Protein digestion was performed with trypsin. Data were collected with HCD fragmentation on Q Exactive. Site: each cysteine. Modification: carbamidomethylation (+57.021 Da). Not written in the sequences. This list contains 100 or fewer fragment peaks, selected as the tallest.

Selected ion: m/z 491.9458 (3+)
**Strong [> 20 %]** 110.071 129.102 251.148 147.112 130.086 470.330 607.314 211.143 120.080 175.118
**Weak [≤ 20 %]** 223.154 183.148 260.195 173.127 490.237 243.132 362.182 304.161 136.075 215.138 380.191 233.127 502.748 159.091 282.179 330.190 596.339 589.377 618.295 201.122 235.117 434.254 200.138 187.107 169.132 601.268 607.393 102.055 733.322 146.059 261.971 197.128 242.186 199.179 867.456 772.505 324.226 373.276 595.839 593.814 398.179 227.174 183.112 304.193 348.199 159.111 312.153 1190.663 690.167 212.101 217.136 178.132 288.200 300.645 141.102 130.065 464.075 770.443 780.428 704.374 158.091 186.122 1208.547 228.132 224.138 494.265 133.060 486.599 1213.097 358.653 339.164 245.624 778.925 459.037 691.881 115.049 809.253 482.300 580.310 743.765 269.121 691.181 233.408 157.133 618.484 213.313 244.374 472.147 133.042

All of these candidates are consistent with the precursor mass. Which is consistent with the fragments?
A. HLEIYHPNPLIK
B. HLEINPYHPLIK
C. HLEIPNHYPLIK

B (HLEINPYHPLIK). Looking at matched b and y ions, we get 7 for A, 13 for B and 9 for C.

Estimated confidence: 0.99
Peak assignments: 102.055 -> Imm-E, 110.071 -> Imm-H, 129.102 -> y1-18, 130.086 -> y1-17, 136.075 -> Imm-Y, 147.112 -> y1, 183.148 -> int PL-28, 199.179 -> int LI-28, 200.138 -> int IN-28, 211.143 -> int PL, 212.101 -> int NP, 215.138 -> int LE-28, 223.154 -> a2, 227.174 -> int LI, 228.132 -> int IN, 235.117 -> int HP, 242.186 -> y2-18, 243.132 -> int LE, 251.148 -> b2, 260.195 -> y2, 304.161 -> b5^2, 304.193 -> y5^2, 324.226 -> int PLI, 348.199 -> int HPL, 362.182 -> b3-18, 373.276 -> y3, 380.191 -> b3, 398.179 -> int PYH, 434.254 -> y7^2, 470.330 -> y4, 502.748 -> b8^2, 607.314 -> b5, 607.393 -> y5, 704.374 -> b6, 770.443 -> y6